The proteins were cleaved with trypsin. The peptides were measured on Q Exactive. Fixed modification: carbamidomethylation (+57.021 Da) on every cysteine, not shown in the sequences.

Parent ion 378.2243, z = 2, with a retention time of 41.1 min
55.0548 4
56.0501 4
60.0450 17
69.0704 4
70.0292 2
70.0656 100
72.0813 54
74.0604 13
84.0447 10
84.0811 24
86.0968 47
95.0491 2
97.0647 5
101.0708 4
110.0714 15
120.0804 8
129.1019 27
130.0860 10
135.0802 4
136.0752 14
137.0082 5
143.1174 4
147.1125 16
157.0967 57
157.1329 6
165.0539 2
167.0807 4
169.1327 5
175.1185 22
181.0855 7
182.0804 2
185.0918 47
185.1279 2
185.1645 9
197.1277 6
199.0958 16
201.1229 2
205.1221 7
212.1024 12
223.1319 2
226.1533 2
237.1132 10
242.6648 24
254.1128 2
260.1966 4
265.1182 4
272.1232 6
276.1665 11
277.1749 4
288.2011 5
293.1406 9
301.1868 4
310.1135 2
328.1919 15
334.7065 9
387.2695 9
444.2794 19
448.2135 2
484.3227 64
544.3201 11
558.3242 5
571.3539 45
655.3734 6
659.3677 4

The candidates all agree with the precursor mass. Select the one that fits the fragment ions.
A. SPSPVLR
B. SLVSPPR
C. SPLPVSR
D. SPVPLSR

Answer: A (SPSPVLR).

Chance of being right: 99%
Fragment assignments: [(60.0450, "a1"), (70.0656, "imm(P)"), (72.0813, "imm(V)"), (86.0968, "imm(L/I)"), (157.0967, "a2"), (167.0807, "b2-18"), (169.1327, "internal-PV-28"), (175.1185, "y1"), (185.0918, "b2"), (197.1277, "internal-PV"), (242.6648, "y4^2"), (254.1128, "b3-18"), (272.1232, "b3"), (277.1749, "y5-18^2"), (288.2011, "y2"), (334.7065, "y6^2"), (387.2695, "y3"), (484.3227, "y4"), (571.3539, "y5")]